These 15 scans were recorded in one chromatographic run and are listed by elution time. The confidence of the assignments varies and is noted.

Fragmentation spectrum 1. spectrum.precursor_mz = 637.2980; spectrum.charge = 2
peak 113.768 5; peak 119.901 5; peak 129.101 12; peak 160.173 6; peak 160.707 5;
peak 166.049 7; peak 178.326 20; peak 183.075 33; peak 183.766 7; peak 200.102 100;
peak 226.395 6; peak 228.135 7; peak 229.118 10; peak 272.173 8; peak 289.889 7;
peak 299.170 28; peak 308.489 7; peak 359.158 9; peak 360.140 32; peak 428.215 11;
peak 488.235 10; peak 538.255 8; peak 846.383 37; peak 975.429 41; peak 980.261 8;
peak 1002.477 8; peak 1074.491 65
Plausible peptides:
1. AQVEGSDVKPED, probability 90%
PTMs: none
Molecular formula: C52H84N14O23
Observed mass: 1272.581 Da
Interpreted peaks:
| m/z | ion |
|---|---|
| 183.08 | b2-17 |
| 200.10 | b2 |
| 228.14 | internal-QV |
| 229.12 | internal-VE |
| 299.17 | b3 |
| 359.16 | internal-GSDV |
| 360.14 | y3 |
| 428.22 | b4 |
| 488.24 | y4 |
| 846.38 | y8 |
| 975.43 | y9 |
| 1074.49 | y10 |

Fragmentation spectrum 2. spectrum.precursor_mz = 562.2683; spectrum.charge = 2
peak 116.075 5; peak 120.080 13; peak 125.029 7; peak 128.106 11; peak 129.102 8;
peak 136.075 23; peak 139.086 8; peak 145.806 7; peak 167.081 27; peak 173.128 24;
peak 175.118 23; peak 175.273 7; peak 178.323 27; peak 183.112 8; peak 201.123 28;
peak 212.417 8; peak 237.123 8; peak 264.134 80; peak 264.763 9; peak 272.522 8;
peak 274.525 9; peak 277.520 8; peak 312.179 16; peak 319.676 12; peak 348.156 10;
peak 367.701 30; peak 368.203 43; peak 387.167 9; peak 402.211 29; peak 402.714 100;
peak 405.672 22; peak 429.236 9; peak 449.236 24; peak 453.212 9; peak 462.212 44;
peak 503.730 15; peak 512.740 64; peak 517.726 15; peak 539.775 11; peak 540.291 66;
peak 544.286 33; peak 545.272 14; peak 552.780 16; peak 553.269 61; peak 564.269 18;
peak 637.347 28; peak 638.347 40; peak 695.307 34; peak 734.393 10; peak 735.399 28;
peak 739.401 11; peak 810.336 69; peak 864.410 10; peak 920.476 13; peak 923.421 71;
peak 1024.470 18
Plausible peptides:
1. VTIDMDHHR, probability 99%
PTMs: none
Molecular formula: C46H74N16O15S
Observed mass: 1122.522 Da
Interpreted peaks:
| m/z | ion |
|---|---|
| 173.13 | a2 |
| 175.12 | y1 |
| 183.11 | b2-18 |
| 201.12 | b2 |
| 312.18 | y2 |
| 348.16 | y5^2 |
| 405.67 | y6^2 |
| 429.24 | b4 |
| 449.24 | y3 |
| 453.21 | y7-18^2 |
| 462.21 | y7^2 |
| 503.73 | y8-18^2 |
| 512.74 | y8^2 |
| 553.27 | prec-18^2 |
| 564.27 | y4 |
| 695.31 | y5 |
| 810.34 | y6 |
| 923.42 | y7 |
| 1024.47 | y8 |

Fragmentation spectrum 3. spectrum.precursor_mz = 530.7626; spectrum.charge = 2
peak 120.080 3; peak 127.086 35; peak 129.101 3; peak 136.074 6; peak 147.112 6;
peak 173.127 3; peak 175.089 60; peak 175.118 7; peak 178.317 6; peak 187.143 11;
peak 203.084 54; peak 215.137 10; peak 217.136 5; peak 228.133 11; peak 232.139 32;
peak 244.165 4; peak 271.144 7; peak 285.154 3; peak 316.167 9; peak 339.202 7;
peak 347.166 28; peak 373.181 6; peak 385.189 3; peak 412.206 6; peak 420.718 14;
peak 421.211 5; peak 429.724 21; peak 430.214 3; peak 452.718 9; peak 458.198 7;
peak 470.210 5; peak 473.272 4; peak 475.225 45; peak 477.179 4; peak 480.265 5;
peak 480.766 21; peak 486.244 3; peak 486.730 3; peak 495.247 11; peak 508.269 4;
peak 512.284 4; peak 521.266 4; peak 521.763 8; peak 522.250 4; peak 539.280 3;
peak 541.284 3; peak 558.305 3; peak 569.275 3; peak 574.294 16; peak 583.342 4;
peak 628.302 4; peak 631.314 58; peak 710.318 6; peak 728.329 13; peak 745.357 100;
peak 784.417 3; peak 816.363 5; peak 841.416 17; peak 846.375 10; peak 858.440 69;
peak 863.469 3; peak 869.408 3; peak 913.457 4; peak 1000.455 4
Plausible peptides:
1. AMLNGVQN(deam)GR, probability 99%
PTMs: deamidation on N8
Molecular formula: C42H73N15O15S
Observed mass: 1059.511 Da
Interpreted peaks:
| m/z | ion |
|---|---|
| 175.09 | a2 |
| 175.12 | y1 |
| 203.08 | b2 |
| 228.13 | internal-LN |
| 232.14 | y2 |
| 285.15 | internal-LNG |
| 316.17 | b3 |
| 347.17 | y3 |
| 373.18 | y7^2 |
| 412.21 | b4-18 |
| 421.21 | y8-17^2 |
| 429.72 | y8^2 |
| 430.21 | b4 |
| 458.20 | y4-17 |
| 470.21 | b5-17 |
| 475.23 | y4 |
| 486.73 | y9-17^2 |
| 495.25 | y9^2 |
| 521.76 | prec-18^2 |
| 522.25 | prec-17^2 |
| 569.28 | b6-17 |
| 574.29 | y5 |
| 631.31 | y6 |
| 728.33 | y7-17 |
| 745.36 | y7 |
| 841.42 | y8-17 |
| 858.44 | y8 |

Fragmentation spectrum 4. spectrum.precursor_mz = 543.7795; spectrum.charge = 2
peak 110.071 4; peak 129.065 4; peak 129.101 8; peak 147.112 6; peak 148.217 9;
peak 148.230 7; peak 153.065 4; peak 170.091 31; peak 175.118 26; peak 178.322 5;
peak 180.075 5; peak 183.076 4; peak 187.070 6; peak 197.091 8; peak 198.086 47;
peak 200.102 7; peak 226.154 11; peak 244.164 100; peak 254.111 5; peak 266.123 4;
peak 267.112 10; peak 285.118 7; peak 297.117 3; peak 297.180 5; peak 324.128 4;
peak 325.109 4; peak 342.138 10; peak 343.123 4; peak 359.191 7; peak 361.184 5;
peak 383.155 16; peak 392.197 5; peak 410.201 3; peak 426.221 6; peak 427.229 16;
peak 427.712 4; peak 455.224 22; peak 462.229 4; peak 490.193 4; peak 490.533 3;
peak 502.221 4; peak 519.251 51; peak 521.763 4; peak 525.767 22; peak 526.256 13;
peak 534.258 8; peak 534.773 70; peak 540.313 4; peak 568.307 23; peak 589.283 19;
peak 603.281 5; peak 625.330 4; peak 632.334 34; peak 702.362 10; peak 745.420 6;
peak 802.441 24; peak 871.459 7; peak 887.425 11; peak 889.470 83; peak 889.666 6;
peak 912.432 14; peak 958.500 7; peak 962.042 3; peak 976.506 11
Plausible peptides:
1. QS(-h2o)SGLLGTGER, probability 85%
PTMs: dehydration on S2
Molecular formula: C44H75N15O17
Observed mass: 1085.544 Da
Interpreted peaks:
| m/z | ion |
|---|---|
| 170.09 | a2 |
| 175.12 | y1 |
| 180.08 | b2-18 |
| 187.07 | internal-GE |
| 198.09 | b2 |
| 267.11 | b3-18 |
| 285.12 | b3 |
| 324.13 | b4-18 |
| 325.11 | b4-17 |
| 342.14 | b4 |
| 361.18 | y3 |
| 427.23 | a5 |
| 455.22 | b5 |
| 462.23 | y4 |
| 502.22 | y5-17 |
| 519.25 | y5 |
| 534.77 | prec-18^2 |
| 540.31 | a6 |
| 568.31 | b6 |
| 625.33 | b7 |
| 632.33 | y6 |
| 745.42 | y7 |
| 802.44 | y8 |
| 871.46 | y9-18 |
| 889.47 | y9 |
| 912.43 | b10 |
| 958.50 | y10 |

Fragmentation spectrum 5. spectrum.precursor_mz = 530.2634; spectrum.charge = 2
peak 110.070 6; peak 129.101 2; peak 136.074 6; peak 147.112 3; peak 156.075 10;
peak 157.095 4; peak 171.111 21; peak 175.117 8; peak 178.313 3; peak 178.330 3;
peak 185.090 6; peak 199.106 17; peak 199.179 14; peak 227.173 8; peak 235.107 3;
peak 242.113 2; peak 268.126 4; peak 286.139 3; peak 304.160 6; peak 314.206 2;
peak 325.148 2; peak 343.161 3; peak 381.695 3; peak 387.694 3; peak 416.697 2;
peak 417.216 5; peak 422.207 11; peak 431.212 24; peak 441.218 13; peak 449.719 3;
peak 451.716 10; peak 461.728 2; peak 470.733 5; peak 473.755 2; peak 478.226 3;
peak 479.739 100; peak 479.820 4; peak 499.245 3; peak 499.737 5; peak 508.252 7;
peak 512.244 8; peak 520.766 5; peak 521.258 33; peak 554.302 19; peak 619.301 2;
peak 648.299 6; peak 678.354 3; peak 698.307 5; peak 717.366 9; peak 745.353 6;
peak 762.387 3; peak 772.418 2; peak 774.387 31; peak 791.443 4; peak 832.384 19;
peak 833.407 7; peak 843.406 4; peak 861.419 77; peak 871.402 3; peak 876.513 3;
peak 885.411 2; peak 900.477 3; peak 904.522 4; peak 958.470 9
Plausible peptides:
1. TPSGYLHER, probability 99%
PTMs: none
Molecular formula: C46H70N14O15
Observed mass: 1058.512 Da
Interpreted peaks:
| m/z | ion |
|---|---|
| 110.07 | immonium H |
| 136.07 | immonium Y |
| 157.10 | internal-PS-28 |
| 171.11 | a2 |
| 175.12 | y1 |
| 185.09 | internal-PS |
| 199.11 | b2 |
| 242.11 | internal-PSG |
| 268.13 | b3-18 |
| 286.14 | b3 |
| 304.16 | y2 |
| 325.15 | b4-18 |
| 343.16 | b4 |
| 387.69 | y6^2 |
| 422.21 | y7-18^2 |
| 431.21 | y7^2 |
| 441.22 | y3 |
| 470.73 | y8-18^2 |
| 479.74 | y8^2 |
| 521.26 | prec-18^2 |
| 554.30 | y4 |
| 619.30 | b6 |
| 717.37 | y5 |
| 774.39 | y6 |
| 843.41 | y7-18 |
| 861.42 | y7 |
| 885.41 | b8 |
| 958.47 | y8 |

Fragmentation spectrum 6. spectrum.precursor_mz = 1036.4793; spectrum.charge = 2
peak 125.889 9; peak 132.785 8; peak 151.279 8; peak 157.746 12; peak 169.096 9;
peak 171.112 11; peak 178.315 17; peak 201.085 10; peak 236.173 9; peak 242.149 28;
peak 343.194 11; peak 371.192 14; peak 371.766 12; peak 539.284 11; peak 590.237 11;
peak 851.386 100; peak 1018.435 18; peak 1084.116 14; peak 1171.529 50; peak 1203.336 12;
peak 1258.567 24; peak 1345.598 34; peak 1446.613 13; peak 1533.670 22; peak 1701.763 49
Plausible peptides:
1. VAAEPASTSSPAQAESSTHPF, probability 90%
PTMs: none
Molecular formula: C88H134N24O34
Observed mass: 2070.944 Da
Interpreted peaks:
| m/z | ion |
|---|---|
| 169.10 | internal-PA |
| 171.11 | b2 |
| 201.09 | internal-AE |
| 242.15 | b3 |
| 343.19 | a4 |
| 371.19 | b4 |
| 539.28 | b6 |
| 851.39 | y17^2 |
| 1171.53 | y11 |
| 1258.57 | y12 |
| 1345.60 | y13 |
| 1533.67 | y15 |
| 1701.76 | y17 |

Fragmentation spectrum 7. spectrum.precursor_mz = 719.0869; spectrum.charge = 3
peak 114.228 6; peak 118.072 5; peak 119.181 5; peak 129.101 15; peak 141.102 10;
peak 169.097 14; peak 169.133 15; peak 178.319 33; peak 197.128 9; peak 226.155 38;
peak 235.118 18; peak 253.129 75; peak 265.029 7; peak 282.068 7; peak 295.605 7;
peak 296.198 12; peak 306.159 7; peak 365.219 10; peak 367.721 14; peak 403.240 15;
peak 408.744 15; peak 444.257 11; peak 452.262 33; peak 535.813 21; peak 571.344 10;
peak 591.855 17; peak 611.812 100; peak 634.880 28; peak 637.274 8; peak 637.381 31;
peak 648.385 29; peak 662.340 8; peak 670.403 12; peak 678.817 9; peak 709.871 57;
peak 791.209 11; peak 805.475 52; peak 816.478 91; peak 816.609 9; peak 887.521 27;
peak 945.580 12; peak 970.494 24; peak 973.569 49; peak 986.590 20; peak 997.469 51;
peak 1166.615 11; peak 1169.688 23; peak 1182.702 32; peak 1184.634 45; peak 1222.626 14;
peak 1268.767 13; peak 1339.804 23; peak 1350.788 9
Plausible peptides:
1. LRAPAQPAPAPVVAPAPVPAHK, probability 90%
PTMs: none
Molecular formula: C100H163N29O24
Observed mass: 2154.239 Da
Interpreted peaks:
| m/z | ion |
|---|---|
| 141.10 | internal-AP-28 |
| 169.10 | internal-AP |
| 169.13 | internal-PV-28 |
| 197.13 | internal-PV |
| 296.20 | internal-PVV |
| 306.16 | internal-PAH |
| 365.22 | internal-PAPV |
| 367.72 | b7^2 |
| 403.24 | b8^2 |
| 408.74 | y8^2 |
| 444.26 | y9^2 |
| 452.26 | y4 |
| 535.81 | b11^2 |
| 591.86 | y12^2 |
| 634.88 | b13^2 |
| 637.38 | b6 |
| 648.39 | y6 |
| 670.40 | b14^2 |
| 805.48 | b8 |
| 816.48 | y8 |
| 887.52 | y9 |
| 973.57 | b10 |
| 986.59 | y10 |
| 1169.69 | b12 |
| 1182.70 | y12 |
| 1268.77 | b13 |
| 1339.80 | b14 |
| 1350.79 | y14 |

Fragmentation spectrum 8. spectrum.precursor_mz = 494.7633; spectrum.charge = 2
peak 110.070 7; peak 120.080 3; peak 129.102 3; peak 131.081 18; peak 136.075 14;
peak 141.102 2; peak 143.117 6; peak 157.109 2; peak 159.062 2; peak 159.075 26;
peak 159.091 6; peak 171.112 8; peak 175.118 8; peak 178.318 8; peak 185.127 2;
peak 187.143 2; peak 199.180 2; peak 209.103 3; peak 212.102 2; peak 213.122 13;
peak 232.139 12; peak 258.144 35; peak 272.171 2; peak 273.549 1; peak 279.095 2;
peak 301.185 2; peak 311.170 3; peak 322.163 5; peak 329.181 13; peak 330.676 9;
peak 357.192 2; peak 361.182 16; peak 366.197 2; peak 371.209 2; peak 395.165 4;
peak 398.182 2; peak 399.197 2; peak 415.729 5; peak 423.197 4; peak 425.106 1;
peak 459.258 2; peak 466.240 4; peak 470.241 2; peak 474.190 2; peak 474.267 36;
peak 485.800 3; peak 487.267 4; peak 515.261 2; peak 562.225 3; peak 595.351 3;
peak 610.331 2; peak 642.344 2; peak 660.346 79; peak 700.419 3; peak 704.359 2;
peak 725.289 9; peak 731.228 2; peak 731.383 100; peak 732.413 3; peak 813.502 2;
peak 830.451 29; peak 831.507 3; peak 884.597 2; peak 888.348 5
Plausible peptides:
1. SAVAWLEGR, probability 99%
PTMs: none
Molecular formula: C44H69N13O13
Protein match: Peptidase S9, prolyl oligopeptidase (FGENESH: predicted gene_3.39, A0A0K3CAQ3)
Species: Rhodotorula toruloides
Observed mass: 987.512 Da
Interpreted peaks:
| m/z | ion |
|---|---|
| 131.08 | a2 |
| 143.12 | internal-AV-28 |
| 157.11 | y1-18 |
| 159.08 | b2 |
| 159.09 | immonium W |
| 171.11 | internal-AV |
| 175.12 | y1 |
| 232.14 | y2 |
| 258.14 | b3 |
| 301.19 | a4 |
| 311.17 | b4-18 |
| 322.16 | y5-17^2 |
| 329.18 | b4 |
| 330.68 | y5^2 |
| 357.19 | y6-18^2 |
| 361.18 | y3 |
| 366.20 | y6^2 |
| 371.21 | internal-AWL |
| 415.73 | y7^2 |
| 474.27 | y4 |
| 487.27 | a5 |
| 515.26 | b5 |
| 610.33 | b6-18 |
| 660.35 | y5 |
| 731.38 | y6 |
| 830.45 | y7 |

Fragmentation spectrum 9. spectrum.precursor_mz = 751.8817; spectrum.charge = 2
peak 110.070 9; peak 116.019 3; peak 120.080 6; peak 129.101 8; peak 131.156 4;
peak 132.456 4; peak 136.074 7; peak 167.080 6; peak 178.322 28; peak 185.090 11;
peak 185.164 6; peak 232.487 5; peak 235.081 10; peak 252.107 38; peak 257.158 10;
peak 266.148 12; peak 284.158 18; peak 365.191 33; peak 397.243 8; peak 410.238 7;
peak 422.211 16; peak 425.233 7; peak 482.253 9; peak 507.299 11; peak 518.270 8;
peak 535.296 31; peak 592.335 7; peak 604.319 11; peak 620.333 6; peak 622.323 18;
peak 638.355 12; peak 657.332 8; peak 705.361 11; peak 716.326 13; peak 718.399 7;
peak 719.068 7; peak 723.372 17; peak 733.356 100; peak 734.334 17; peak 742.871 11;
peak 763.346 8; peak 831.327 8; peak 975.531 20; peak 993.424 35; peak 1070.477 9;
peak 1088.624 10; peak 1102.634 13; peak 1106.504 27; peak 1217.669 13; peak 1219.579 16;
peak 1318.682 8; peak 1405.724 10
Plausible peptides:
1. PSVLLTEEGDLSDK, probability 90%
PTMs: none
Molecular formula: C64H107N15O26
Protein match: Uncharacterized protein (FGENESH: predicted gene_7.20, A0A0K3CDJ4)
Species: Rhodotorula toruloides
Observed mass: 1501.749 Da
Interpreted peaks:
| m/z | ion |
|---|---|
| 129.10 | y1-18 |
| 167.08 | b2-18 |
| 185.09 | b2 |
| 266.15 | b3-18 |
| 284.16 | b3 |
| 397.24 | b4 |
| 742.87 | prec-18^2 |
| 763.35 | y7 |
| 993.42 | y9 |
| 1106.50 | y10 |
| 1219.58 | y11 |
| 1318.68 | y12 |
| 1405.72 | y13 |

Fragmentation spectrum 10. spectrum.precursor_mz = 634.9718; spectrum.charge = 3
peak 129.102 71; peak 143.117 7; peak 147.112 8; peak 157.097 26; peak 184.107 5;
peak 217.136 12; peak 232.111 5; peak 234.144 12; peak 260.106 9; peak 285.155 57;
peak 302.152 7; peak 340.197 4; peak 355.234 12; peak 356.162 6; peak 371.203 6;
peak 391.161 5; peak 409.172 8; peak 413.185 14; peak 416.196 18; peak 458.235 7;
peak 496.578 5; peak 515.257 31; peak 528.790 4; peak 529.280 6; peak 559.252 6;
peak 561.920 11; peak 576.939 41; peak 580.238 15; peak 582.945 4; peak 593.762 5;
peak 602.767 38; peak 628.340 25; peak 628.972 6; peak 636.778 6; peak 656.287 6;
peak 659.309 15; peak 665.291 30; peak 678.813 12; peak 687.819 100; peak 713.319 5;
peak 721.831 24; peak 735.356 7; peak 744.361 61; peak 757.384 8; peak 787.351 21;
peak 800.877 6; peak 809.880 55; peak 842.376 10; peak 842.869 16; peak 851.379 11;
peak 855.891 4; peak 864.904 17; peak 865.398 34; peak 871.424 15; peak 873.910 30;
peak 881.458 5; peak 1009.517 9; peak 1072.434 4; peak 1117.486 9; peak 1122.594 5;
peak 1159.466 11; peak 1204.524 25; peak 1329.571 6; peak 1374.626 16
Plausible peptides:
1. GVQM(ox)IGLSC(nem)NELGSHSK selected as M+2, probability 99%
PTMs: oxidation on M4 and N-ethylmaleimide on C9
Molecular formula: C78H129N23O28S2
Observed mass: 1901.894 Da (M+2 peak)
Interpreted peaks:
| m/z | ion |
|---|---|
| 129.10 | a2 |
| 147.11 | y1 |
| 157.10 | b2 |
| 234.14 | y2 |
| 285.16 | b3 |
| 371.20 | y3 |
| 458.24 | y4 |
| 515.26 | y5 |
| 593.76 | y10^2 |
| 628.34 | y6 |
| 678.81 | y12^2 |
| 735.36 | y13^2 |
| 757.38 | y7 |
| 871.42 | y8 |

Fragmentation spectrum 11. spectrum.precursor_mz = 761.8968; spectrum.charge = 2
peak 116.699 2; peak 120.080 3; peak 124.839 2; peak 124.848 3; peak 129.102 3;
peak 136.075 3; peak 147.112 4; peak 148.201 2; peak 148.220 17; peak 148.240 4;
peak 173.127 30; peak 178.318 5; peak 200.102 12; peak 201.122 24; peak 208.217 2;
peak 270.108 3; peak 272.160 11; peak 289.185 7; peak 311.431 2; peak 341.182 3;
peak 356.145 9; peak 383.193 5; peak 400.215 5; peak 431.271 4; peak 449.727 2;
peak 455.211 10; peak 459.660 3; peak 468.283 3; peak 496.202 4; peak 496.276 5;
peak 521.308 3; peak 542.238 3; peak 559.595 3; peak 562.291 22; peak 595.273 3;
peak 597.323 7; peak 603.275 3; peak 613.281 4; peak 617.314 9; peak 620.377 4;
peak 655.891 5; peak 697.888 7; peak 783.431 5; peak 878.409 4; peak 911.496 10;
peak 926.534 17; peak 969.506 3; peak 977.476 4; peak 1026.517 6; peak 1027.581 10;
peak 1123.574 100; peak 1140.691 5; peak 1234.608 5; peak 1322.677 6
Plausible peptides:
1. SIAQPDGAYVQFVK, probability 99%
PTMs: none
Molecular formula: C70H107N17O21
Observed mass: 1521.779 Da
Interpreted peaks:
| m/z | ion |
|---|---|
| 120.08 | immonium F |
| 129.10 | y1-18 |
| 136.08 | immonium Y |
| 147.11 | y1 |
| 173.13 | a2 |
| 200.10 | internal-AQ |
| 201.12 | b2 |
| 270.11 | internal-PDG |
| 272.16 | b3 |
| 383.19 | b4-17 |
| 400.22 | b4 |
| 521.31 | y4 |
| 562.29 | y10^2 |
| 595.27 | b6-17 |
| 603.28 | internal-PDGAYV |
| 617.31 | y11-18^2 |
| 620.38 | y5 |
| 783.43 | y6 |
| 911.50 | y8 |
| 1026.52 | y9 |
| 1123.57 | y10 |
| 1234.61 | y11-17 |
| 1322.68 | y12 |

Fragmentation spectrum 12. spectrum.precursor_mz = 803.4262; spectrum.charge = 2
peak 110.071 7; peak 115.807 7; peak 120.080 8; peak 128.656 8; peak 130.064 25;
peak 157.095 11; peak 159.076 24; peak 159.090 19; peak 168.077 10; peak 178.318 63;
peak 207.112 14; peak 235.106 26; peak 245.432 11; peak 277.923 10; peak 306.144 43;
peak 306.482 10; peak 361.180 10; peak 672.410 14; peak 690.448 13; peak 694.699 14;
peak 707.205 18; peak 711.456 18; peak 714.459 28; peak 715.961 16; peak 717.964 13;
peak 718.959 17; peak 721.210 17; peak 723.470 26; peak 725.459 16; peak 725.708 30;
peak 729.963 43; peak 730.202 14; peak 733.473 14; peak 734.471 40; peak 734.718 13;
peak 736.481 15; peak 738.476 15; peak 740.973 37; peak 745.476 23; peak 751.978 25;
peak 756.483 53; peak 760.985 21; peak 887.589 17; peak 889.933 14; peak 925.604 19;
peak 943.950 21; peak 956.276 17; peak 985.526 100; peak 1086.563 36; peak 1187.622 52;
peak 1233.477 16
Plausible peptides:
1. SFALTTPSEGIGAQVK, probability 90%
PTMs: none
Molecular formula: C71H116N18O24
Protein match: BY PROTMAP: gi|472588572|gb|EMS26044.1| paired amphipathic helix protein Sin3a [Rhodosporidium toruloides NP11] gi|647396361|emb|CDR38474.1| RHTO0S03e09912g1_1 [Rhodosporidium toruloides] (FGENESH: predicted gene_1.462, A0A0K3CBT2)
Species: Rhodotorula toruloides
Observed mass: 1604.838 Da
Interpreted peaks:
| m/z | ion |
|---|---|
| 120.08 | immonium F |
| 207.11 | a2 |
| 235.11 | b2 |
| 306.14 | b3 |
| 985.53 | y10 |
| 1187.62 | y12 |

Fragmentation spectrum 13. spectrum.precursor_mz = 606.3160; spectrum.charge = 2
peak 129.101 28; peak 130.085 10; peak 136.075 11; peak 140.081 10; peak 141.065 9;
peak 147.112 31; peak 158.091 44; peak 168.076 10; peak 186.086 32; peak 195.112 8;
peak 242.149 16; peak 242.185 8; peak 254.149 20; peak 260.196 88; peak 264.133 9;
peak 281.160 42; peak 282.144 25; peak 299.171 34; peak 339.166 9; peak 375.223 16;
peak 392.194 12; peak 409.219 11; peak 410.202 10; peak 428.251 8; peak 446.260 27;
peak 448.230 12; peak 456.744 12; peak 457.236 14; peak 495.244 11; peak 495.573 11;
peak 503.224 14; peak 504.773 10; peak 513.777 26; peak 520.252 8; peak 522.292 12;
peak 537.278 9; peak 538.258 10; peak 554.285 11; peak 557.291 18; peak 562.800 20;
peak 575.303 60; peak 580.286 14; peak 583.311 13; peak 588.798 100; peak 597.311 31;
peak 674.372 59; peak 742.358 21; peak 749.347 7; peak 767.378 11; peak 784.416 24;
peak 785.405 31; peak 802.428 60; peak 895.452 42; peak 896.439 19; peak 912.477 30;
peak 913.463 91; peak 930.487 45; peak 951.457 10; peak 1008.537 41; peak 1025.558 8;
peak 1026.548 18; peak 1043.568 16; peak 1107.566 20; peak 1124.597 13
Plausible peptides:
1. NALQ(-nh3)QVEADLK, probability 75%
Observed mass: 1210.617 Da
Interpreted peaks:
| m/z | ion |
|---|---|
| 129.10 | y1-18 |
| 130.09 | y1-17 |
| 147.11 | y1 |
| 158.09 | a2 |
| 168.08 | b2-18 |
| 186.09 | b2 |
| 242.19 | y2-18 |
| 260.20 | y2 |
| 281.16 | b3-18 |
| 282.14 | b3-17 |
| 299.17 | b3 |
| 339.17 | internal-Q(-nh3)QV |
| 375.22 | y3 |
| 392.19 | b4-18 |
| 410.20 | b4 |
| 428.25 | y4-18 |
| 446.26 | y4 |
| 448.23 | y8-18^2 |
| 457.24 | y8^2 |
| 504.77 | y9-18^2 |
| 513.78 | y9^2 |
| 520.25 | b5-18 |
| 538.26 | b5 |
| 557.29 | y5-18 |
| 575.30 | y5 |
| 597.31 | prec-18^2 |
| 674.37 | y6 |
| 749.35 | b7-17 |
| 784.42 | y7-18 |
| 785.41 | y7-17 |
| 802.43 | y7 |
| 895.45 | y8-18 |
| 896.44 | y8-17 |
| 913.46 | y8 |
| 1008.54 | y9-18 |
| 1026.55 | y9 |

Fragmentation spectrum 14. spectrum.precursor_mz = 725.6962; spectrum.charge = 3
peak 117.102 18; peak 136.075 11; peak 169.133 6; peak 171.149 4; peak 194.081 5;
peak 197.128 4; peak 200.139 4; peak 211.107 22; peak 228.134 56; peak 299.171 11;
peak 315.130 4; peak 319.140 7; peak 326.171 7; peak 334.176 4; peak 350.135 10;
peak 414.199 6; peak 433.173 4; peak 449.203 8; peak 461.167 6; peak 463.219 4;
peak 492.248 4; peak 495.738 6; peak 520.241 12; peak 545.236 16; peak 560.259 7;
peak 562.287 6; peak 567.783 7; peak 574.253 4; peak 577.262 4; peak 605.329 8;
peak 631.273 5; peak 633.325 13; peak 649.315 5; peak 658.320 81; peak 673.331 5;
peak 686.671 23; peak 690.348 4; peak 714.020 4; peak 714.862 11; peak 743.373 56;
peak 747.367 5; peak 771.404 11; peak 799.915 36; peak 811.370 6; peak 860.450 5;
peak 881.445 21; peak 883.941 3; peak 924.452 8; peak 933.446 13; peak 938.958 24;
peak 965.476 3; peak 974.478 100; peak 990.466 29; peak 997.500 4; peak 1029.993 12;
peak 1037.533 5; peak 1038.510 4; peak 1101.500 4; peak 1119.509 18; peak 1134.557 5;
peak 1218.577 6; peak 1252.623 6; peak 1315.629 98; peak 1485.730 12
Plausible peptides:
1. VQADYLGLPVEGPYKPEHY, probability 99%
PTMs: none
Molecular formula: C102H147N23O30
Observed mass: 2174.067 Da
Interpreted peaks:
| m/z | ion |
|---|---|
| 136.08 | immonium Y |
| 169.13 | internal-PV-28 |
| 197.13 | internal-PV |
| 200.14 | a2 |
| 211.11 | b2-17 |
| 228.13 | b2 |
| 299.17 | b3 |
| 315.13 | internal-QAD |
| 319.14 | y2 |
| 326.17 | internal-PVE |
| 334.18 | internal-YLG |
| 350.14 | internal-ADY |
| 414.20 | b4 |
| 449.20 | internal-DYLG |
| 463.22 | internal-ADYL |
| 495.74 | y8^2 |
| 545.24 | y4 |
| 560.26 | y9^2 |
| 577.26 | b5 |
| 649.32 | y11-18^2 |
| 658.32 | y11^2 |
| 673.33 | y5 |
| 690.35 | b6 |
| 714.86 | y12^2 |
| 743.37 | y13^2 |
| 747.37 | b7 |
| 799.92 | y14^2 |
| 860.45 | b8 |
| 881.45 | y15^2 |
| 933.45 | y7 |
| 938.96 | y16^2 |
| 965.48 | y17-18^2 |
| 974.48 | y17^2 |
| 990.47 | y8 |
| 997.50 | b18^2 |
| 1029.99 | y18-17^2 |
| 1038.51 | y18^2 |
| 1101.50 | y9-18 |
| 1119.51 | y9 |
| 1218.58 | y10 |
| 1315.63 | y11 |
| 1485.73 | y13 |

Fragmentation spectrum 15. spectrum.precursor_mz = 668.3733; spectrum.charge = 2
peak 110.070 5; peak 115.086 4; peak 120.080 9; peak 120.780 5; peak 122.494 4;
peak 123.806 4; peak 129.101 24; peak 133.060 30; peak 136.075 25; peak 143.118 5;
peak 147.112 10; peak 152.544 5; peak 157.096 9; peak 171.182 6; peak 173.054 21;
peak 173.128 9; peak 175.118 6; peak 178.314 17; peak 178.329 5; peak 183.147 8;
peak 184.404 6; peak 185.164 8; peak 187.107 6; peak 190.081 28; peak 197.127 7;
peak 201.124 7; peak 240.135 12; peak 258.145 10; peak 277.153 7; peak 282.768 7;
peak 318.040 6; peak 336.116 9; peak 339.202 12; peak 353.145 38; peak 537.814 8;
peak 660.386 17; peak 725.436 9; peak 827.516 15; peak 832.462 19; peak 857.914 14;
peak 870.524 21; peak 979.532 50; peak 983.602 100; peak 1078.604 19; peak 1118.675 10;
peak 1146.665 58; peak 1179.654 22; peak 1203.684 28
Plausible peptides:
1. GVTVFRPIIYGN, probability 99%
PTMs: none
Molecular formula: C63H98N16O16
Observed mass: 1334.732 Da
Interpreted peaks:
| m/z | ion |
|---|---|
| 120.08 | immonium F |
| 129.10 | a2 |
| 133.06 | y1 |
| 136.08 | immonium Y |
| 157.10 | b2 |
| 173.05 | y2-17 |
| 173.13 | internal-VT-28 |
| 190.08 | y2 |
| 201.12 | internal-VT |
| 240.14 | b3-18 |
| 258.15 | b3 |
| 277.15 | internal-IY |
| 336.12 | y3-17 |
| 339.20 | b4-18 |
| 353.15 | y3 |
| 660.39 | b6 |
| 832.46 | y7 |
| 870.52 | b8 |
| 979.53 | y8 |
| 983.60 | b9 |
| 1078.60 | y9 |
| 1118.68 | a10 |
| 1146.67 | b10 |
| 1179.65 | y10 |
| 1203.68 | b11 |

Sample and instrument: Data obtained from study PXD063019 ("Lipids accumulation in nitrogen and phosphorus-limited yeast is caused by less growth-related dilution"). Organisms in this study: Yarrowia lipolytica and Rhodotorula toruloides. Experimental condition: strain: IFO0880; material: cells; method: label-free data-dependent acquisition, Orbitrap Fusion Lumos. The proteins had been digested by trypsin. MS/MS fragmentation: HCD.